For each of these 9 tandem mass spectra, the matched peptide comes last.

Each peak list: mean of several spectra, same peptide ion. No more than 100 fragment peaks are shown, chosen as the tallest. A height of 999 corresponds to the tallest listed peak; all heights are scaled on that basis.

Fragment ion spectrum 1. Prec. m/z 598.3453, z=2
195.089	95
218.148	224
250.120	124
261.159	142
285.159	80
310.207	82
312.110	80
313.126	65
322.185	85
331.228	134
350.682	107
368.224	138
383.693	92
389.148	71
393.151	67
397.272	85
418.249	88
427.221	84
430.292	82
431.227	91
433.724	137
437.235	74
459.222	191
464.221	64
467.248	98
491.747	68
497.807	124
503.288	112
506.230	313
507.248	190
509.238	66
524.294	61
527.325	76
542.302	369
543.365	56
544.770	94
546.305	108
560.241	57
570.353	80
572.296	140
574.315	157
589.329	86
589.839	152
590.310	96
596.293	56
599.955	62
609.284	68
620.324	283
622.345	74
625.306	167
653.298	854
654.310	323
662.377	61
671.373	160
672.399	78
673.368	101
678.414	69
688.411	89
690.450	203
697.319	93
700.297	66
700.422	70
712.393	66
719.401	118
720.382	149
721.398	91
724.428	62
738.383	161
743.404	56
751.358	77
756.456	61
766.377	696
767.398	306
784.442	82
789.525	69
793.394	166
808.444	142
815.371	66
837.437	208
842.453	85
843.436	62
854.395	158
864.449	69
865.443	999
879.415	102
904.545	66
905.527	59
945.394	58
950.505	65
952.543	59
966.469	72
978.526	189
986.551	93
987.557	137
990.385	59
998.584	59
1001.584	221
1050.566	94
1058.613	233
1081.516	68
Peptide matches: {"HGPDVFLVLAK": 0.99}
Explained intensity: 45% | Residues whose order the peaks leave open: A10-K11
Marked peaks: b2 at 195.089 | y2 at 218.148 | y3 at 331.228 | b7++ at 383.693 | b4-H2O at 389.148 | internal LVLA at 397.272 | y4 at 430.292 | internal PDVF at 459.222 | b5 at 506.230 | y5 at 543.365 | internal PDVFL at 572.296 | parent-H2O++ at 589.329 | parent-NH3++ at 589.839 | a6 at 625.306 | b6 at 653.298 | b6 13C at 654.310 | internal PDVFLV at 671.373 | y6 at 690.450 | a7 at 738.383 | b7 at 766.377 | y7 at 789.525 | b8 at 865.443 | y8 at 904.545 | b9 at 978.526 | y9 at 1001.584 | y10 at 1058.613

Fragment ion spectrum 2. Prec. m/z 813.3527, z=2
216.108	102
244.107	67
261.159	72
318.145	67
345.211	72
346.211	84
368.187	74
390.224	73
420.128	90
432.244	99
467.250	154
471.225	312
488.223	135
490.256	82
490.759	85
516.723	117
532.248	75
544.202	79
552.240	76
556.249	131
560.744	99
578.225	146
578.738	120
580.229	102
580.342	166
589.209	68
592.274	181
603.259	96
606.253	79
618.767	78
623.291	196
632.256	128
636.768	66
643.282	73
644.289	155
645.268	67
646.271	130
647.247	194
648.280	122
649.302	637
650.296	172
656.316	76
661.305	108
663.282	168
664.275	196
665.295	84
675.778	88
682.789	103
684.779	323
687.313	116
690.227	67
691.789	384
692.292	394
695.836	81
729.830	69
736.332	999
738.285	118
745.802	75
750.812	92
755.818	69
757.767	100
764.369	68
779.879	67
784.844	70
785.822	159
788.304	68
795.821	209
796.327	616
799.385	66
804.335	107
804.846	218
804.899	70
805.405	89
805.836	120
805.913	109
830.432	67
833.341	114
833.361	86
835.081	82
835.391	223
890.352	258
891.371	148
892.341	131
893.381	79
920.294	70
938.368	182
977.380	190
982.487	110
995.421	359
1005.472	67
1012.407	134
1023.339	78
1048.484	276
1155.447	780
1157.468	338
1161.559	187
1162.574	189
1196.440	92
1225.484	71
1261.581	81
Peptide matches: {"GWGK[+42.0106]C[+57.0215]C[+57.0215]VSGC[+57.0215]SGIR": 0.98}
Explained intensity: 41% | Residues whose order the peaks leave open: G12-R14
Marked peaks: a2 at 216.108 | b2 at 244.107 | y3 at 345.211 | internal C[+57.0215]C[+57.0215]V at 420.128 | y4 at 432.244 | b4 at 471.225 | y10++ at 578.225 | b10-NH3++ at 589.209 | y5 at 592.274 | y6-NH3 at 632.256 | y6 at 649.302 | y6 13C at 650.296 | y11++ at 663.282 | y12-H2O++ at 682.789 | y12++ at 691.789 | y12++ 13C at 692.292 | y7 at 736.332 | y13++ at 784.844 | parent-H2O++ at 804.335 | parent-NH3++ at 804.846 | y8 at 835.391 | b7 at 890.352 | b8 at 977.380 | y9 at 995.421 | y10 at 1155.447

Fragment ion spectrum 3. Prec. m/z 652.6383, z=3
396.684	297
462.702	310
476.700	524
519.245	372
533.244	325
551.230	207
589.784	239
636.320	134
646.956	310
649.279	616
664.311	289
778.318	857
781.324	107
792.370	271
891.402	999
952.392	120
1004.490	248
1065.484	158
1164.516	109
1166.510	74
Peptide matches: {"HEFHLQC[+57.0215]ILEWC[+57.0215]QR": 0.99}
Explained intensity: 87% | Residues whose order the peaks leave open: H1-H4, W11-R14
Marked peaks: b6++ at 396.684 | b7++ at 476.700 | b8++ at 533.244 | b4 at 551.230 | b9++ at 589.784 | a5 at 636.320 | parent-NH3+++ at 646.956 | y4 at 649.279 | b5 at 664.311 | y5 at 778.318 | b6 at 792.370 | y6 at 891.402 | b7 at 952.392 | y7 at 1004.490 | b8 at 1065.484 | y8 at 1164.516

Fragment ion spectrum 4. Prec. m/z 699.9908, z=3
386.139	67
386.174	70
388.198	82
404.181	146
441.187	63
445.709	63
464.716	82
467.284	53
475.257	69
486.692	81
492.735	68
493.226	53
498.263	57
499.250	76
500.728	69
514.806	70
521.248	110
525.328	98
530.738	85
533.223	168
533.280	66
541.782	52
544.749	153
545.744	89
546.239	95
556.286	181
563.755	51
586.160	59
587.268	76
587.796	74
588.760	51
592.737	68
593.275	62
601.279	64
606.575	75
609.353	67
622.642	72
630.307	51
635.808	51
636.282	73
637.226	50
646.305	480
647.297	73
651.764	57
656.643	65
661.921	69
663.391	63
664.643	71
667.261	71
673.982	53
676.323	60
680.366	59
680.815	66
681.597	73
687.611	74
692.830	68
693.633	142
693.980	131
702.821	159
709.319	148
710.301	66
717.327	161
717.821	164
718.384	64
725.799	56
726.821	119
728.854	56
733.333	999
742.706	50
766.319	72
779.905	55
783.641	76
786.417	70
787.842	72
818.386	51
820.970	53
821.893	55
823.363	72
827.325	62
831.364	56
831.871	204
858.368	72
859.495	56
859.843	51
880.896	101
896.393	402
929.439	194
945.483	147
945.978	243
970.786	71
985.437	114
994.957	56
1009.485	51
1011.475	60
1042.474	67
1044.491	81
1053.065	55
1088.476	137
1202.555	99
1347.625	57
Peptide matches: {"KPSIVC[+57.0215]EN[+0.9840]C[+57.0215]LYSLEGN[+0.9840]GR": 0.99}
Explained intensity: 34% | Residues whose order the peaks leave open: P2-V5, C6-N8, G15-R18
Marked peaks: y4-H2O at 386.174 | y4 at 404.181 | internal YSLE at 493.226 | b5 at 525.328 | y5 at 533.223 | b10-NH3++ at 593.275 | y6 at 646.305 | parent-H2O+++ at 693.980 | b12-H2O++ at 717.821 | b12++ at 726.821 | y7 at 733.333 | y8 at 896.393 | b8 at 929.439 | y17++ at 985.437 | y9 at 1009.485 | b10 at 1202.555 | b11-H2O at 1347.625

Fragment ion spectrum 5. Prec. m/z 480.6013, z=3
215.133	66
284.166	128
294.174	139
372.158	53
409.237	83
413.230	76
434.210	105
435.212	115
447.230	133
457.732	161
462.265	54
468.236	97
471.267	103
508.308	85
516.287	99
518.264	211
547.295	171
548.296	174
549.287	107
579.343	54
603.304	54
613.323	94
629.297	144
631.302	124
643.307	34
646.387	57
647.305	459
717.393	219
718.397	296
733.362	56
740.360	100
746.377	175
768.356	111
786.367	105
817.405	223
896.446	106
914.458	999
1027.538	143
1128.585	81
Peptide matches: {"ITPTLPAVEAYHK": 0.99}
Explained intensity: 66% | Residues whose order the peaks leave open: I1-T2, H12-K13
Marked peaks: b2 at 215.133 | y2 at 284.166 | b3-H2O at 294.174 | internal AYH at 372.158 | internal PTLP at 409.237 | b4 at 413.230 | y3 at 447.230 | y8++ at 457.732 | internal PAVEA at 468.236 | b5-H2O at 508.308 | y4 at 518.264 | internal PTLPAV at 579.343 | y11++ at 613.323 | y5-H2O at 629.297 | internal PAVEAY at 631.302 | y5 at 647.305 | y6 at 746.377 | y7 at 817.405 | y8-H2O at 896.446 | y8 at 914.458 | y9 at 1027.538 | y10 at 1128.585

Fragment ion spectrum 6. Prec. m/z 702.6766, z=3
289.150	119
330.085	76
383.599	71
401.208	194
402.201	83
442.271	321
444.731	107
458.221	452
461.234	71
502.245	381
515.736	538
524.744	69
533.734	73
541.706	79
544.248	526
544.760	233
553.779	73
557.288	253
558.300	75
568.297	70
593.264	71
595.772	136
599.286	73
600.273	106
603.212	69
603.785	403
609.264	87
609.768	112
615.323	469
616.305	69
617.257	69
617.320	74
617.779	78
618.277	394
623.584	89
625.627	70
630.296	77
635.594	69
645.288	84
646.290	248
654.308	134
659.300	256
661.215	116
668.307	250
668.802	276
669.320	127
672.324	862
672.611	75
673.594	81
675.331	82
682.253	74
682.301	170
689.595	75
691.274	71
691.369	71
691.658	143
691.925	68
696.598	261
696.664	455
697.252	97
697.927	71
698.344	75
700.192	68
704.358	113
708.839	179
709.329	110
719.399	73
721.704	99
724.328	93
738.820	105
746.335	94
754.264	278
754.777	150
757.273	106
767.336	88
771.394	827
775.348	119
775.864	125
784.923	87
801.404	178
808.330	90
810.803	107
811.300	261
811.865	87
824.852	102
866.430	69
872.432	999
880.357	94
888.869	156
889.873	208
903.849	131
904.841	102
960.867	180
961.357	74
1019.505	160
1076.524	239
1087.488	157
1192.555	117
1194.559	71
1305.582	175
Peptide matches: {"HNIHLWNN[+0.9840]GFTVDDGPLR": 0.95}
Explained intensity: 52% | Residues whose order the peaks leave open: H1-H4, G15-R18
Marked peaks: b6++ at 401.208 | y4 at 442.271 | b7++ at 458.221 | b4 at 502.245 | b8++ at 515.736 | b9++ at 544.248 | y5 at 557.288 | y5 13C at 558.300 | b10-NH3++ at 609.264 | b10-NH3++ 13C at 609.768 | b5 at 615.323 | b10++ at 617.779 | y6-H2O at 654.308 | b11-H2O++ at 659.300 | b11++ at 668.307 | b11++ 13C at 668.802 | y6 at 672.324 | parent-H2O+++ at 696.664 | b12-H2O++ at 708.839 | b12-NH3++ at 709.329 | y13++ at 746.335 | y7 at 771.394 | b13++ at 775.348 | b6 at 801.404 | y8 at 872.432 | y9 at 1019.505 | y10 at 1076.524 | b9 at 1087.488 | y12 at 1305.582

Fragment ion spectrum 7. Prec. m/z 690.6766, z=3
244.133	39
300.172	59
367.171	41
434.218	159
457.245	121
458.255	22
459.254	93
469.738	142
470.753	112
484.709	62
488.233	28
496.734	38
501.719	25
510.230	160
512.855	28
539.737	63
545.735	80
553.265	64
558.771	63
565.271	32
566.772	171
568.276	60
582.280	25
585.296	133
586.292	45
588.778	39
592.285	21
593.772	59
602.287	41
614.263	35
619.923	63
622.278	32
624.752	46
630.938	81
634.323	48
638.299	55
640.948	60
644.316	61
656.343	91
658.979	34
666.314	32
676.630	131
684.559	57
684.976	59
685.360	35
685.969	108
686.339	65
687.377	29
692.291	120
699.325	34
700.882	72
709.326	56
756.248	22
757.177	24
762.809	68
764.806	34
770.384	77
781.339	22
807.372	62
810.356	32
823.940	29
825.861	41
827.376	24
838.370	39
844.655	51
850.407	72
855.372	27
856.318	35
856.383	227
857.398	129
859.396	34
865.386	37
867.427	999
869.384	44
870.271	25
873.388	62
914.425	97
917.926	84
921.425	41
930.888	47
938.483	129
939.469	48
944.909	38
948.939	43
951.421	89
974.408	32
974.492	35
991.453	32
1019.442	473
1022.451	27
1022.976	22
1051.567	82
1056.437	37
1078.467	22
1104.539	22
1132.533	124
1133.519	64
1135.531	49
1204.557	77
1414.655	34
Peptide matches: {"HVGVDGGSFYLAPNAQPGQR": 0.99}
Explained intensity: 54% | Residues whose order the peaks leave open: H1-G6, P17-R20
Marked peaks: y8++ at 434.218 | y4 at 457.245 | y4 13C at 458.255 | y9++ at 469.738 | b10++ at 510.230 | b6 at 565.271 | b11++ at 566.772 | y5-NH3 at 568.276 | y5 at 585.296 | y5 13C at 586.292 | b12++ at 602.287 | b7 at 622.278 | y6 at 656.343 | parent-NH3+++ at 684.976 | b14-NH3++ at 699.325 | b8 at 709.326 | y7 at 770.384 | b16++ at 807.372 | b9-H2O at 838.370 | y8-NH3 at 850.407 | b9 at 856.383 | b9 13C at 857.398 | y8 at 867.427 | y9-NH3 at 921.425 | y9 at 938.483 | b19-H2O++ at 939.469 | a10 at 991.453 | b10 at 1019.442 | y10 at 1051.567 | a11 at 1104.539 | b11 at 1132.533 | b11 13C at 1133.519 | b14 at 1414.655

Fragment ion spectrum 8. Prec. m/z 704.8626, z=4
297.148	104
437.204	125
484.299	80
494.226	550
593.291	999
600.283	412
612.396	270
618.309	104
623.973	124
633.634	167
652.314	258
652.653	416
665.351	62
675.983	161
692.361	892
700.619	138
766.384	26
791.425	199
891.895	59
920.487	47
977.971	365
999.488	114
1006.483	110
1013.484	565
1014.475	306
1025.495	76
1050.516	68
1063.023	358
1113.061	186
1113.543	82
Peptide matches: {"KIELKPGLYMEHDEDVGAVVVGFDR": 0.90}
Explained intensity: 78% | Residues whose order the peaks leave open: K1-L4, P6-D15, V16-G17, F23-R25
Marked peaks: y5++ at 297.148 | y3 at 437.204 | b4 at 484.299 | y4 at 494.226 | y5 at 593.291 | b15+++ at 600.283 | b5 at 612.396 | b17+++ at 652.314 | b17+++ 13C at 652.653 | b18+++ at 675.983 | y6 at 692.361 | y7 at 791.425 | b17++ at 977.971 | b18++ at 1013.484 | b19++ at 1063.023

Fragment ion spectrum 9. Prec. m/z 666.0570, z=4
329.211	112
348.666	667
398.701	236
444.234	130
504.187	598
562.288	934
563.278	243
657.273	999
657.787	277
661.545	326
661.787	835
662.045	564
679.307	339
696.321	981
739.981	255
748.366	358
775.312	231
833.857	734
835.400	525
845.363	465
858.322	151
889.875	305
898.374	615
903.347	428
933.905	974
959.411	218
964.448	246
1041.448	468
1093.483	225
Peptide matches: {"KTDVHDVAEESNKDEESWTGWAK": 0.90}
Explained intensity: 72% | Residues whose order the peaks leave open: K1-V4, H5-D6, E10-D14, T19-K23
Marked peaks: b6++ at 348.666 | b4 at 444.234 | y5 at 562.288 | b5-H2O at 563.278 | parent-H2O++++ at 661.545 | parent-NH3++++ at 661.787 | parent-NH3++++ 13C at 662.045 | b6-NH3 at 679.307 | b6 at 696.321 | y19+++ at 739.981 | y6 at 748.366 | y14++ at 833.857 | y7 at 835.400 | y15-NH3++ at 889.875 | y15++ at 898.374 | y16++ at 933.905 | y8 at 964.448 | b18-H2O++ at 1041.448 | y9 at 1093.483

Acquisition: Sample origin: Zea mays. The fragmentation method was CID.